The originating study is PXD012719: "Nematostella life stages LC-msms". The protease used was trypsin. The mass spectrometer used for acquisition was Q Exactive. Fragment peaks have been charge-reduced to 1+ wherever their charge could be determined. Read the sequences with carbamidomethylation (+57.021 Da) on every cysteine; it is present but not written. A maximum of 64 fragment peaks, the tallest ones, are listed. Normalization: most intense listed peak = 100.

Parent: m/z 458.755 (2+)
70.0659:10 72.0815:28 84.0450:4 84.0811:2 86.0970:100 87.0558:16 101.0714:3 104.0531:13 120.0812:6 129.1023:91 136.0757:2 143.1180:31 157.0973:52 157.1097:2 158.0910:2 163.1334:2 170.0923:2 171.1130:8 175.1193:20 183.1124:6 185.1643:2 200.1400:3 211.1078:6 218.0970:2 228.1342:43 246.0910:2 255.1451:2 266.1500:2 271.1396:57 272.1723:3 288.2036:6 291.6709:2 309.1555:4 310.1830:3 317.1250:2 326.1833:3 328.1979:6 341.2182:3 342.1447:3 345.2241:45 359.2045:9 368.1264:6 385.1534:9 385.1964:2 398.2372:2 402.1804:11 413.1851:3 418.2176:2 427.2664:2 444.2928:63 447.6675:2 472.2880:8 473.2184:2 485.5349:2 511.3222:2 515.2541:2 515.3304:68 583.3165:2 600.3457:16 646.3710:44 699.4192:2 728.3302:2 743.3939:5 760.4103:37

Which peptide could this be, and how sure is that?
[Carbamyl]-LNMAVGLR
Match probability: 0.90
Alternative assignments: n/a

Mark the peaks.
immonium V at 72.0815, immonium L/I at 86.0970, immonium N at 87.0558, immonium M at 104.0531, a1+ at 129.1023, int AV-CO at 143.1180, b1+ at 157.0973, y1-H2O+ at 157.1097, y1-NH3+ at 158.0910, int AV at 171.1130, y1+ at 175.1193, int NM-CO at 218.0970, int AVG at 228.1342, int NM at 246.0910, b2+ at 271.1396, y2+ at 288.2036, y3-NH3+ at 328.1979, int AVGL at 341.2182, y3+ at 345.2241, b3-NH3+ at 385.1534, b3+ at 402.1804, y4-NH3+ at 427.2664, y4+ at 444.2928, b4+ at 473.2184, y5+ at 515.3304, y6+ at 646.3710, y7-NH3+ at 743.3939, y7+ at 760.4103

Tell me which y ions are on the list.
y1, y2, y3, y4, y5, y6 and y7.

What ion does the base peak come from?
That's immonium L/I at m/z 86.0970, in other words the immonium ion of leucine or isoleucine.

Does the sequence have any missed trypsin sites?
It has none.